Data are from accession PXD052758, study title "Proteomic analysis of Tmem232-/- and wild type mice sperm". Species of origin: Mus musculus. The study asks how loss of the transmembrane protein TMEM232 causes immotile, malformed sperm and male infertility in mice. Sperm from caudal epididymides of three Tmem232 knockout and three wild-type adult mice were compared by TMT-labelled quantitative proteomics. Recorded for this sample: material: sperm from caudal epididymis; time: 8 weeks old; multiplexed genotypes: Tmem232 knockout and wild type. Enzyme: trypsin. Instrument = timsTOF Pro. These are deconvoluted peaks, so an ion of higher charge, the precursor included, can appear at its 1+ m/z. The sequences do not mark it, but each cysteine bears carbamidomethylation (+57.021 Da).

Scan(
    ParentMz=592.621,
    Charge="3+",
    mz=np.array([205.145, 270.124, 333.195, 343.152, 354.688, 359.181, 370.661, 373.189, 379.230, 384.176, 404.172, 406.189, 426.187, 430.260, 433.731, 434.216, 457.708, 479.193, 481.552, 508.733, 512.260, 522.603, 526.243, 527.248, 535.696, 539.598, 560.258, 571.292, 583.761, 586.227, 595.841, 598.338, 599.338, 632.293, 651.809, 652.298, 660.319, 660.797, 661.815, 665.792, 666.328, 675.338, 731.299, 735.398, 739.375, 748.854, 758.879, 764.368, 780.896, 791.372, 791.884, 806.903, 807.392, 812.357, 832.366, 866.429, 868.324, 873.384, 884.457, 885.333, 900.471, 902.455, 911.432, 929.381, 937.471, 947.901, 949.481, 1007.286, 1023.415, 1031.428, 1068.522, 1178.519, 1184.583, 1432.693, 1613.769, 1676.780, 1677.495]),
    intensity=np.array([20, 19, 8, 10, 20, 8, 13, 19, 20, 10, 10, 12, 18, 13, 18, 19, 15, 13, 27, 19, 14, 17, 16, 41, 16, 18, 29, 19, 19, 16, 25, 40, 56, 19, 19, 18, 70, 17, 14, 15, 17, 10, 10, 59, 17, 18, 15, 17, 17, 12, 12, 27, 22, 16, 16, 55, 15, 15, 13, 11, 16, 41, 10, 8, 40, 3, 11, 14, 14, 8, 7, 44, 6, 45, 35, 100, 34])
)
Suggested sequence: VPM[Oxidation]IHNMAMHYLFR - highly likely, 95%
Matched intensity: 34%; Cleavages seen: 9 of 13; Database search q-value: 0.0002; Protein: Alpha-1-antitrypsin 1-6 (Serpina1f, Q9DCQ7); Residues: 236-249; Neutral mass: 1774.841 Da
Peaks accounted for: {"y8-NH3++": 526.243, "y12+++": 527.248, "precursor-CH4SO+++": 571.292, "y4": 598.338, "y10-NH3++": 651.809, "y10++": 660.319, "y5": 735.398, "y6": 866.429, "y7": 937.471, "y8": 1068.522, "b10": 1178.519, "y11": 1432.693, "y13": 1676.780}